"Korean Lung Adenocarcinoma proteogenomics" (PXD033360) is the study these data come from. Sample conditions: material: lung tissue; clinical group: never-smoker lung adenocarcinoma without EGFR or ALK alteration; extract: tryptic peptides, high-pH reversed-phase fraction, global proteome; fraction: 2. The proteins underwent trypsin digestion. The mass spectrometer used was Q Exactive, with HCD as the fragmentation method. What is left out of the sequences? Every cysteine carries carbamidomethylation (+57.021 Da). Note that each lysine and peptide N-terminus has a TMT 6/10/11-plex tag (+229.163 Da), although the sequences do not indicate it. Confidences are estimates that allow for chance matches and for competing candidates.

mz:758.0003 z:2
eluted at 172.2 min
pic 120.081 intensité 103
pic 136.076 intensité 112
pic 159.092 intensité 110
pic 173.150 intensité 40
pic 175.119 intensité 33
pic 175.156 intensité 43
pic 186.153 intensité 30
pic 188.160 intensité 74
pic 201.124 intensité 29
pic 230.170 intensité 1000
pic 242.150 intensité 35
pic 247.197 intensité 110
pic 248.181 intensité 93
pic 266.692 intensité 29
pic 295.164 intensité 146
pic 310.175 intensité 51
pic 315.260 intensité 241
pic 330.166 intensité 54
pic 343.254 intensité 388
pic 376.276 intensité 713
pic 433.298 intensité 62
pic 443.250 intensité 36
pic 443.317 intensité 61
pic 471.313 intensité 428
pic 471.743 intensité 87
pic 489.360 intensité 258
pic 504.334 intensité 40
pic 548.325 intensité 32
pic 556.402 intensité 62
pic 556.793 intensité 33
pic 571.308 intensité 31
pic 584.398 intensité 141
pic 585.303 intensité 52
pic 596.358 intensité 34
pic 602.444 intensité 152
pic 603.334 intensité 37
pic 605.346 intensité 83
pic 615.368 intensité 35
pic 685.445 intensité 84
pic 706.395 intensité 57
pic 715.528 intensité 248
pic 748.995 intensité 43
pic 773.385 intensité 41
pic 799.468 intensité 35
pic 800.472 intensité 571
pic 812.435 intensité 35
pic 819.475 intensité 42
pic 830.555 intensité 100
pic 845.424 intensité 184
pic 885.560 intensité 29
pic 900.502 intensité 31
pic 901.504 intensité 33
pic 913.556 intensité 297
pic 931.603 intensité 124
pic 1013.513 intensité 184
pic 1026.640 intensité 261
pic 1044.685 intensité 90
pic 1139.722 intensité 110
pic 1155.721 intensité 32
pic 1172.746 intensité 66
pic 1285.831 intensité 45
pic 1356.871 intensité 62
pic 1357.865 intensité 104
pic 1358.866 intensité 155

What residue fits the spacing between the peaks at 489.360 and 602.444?
Peak-to-peak difference 113.084; matches leucine or isoleucine (L/I), residue mass 113.084.

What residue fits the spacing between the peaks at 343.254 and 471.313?
For a gap of 128.059, the match is glutamine (Q), with residue mass 128.059.

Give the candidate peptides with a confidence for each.
LQLTDLLIK
ID confidence: confident
Other contenders: none in contention

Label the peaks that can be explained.
376.276 -> y1, 489.360 -> y2, 602.444 -> y3, 715.528 -> y4, 830.555 -> y5, 931.603 -> y6, 1044.685 -> y7, 1172.746 -> y8, 343.254 -> b1, 471.313 -> b2, 584.398 -> b3, 685.445 -> b4, 800.472 -> b5, 913.556 -> b6, 1026.640 -> b7, 1139.722 -> b8, 1155.721 -> y8-NH3, 315.260 -> a1, 443.317 -> a2, 556.402 -> a3, 885.560 -> a6, 748.995 -> p-H2O^2, 242.150 -> internal QL, 330.166 -> internal LTD, 443.250 -> internal LTDL, 230.170 -> cleaved tag

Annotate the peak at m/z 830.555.
m/z: 830.555 | Ion: y5 | Description: the last 5 residues (DLLIK), charge 1+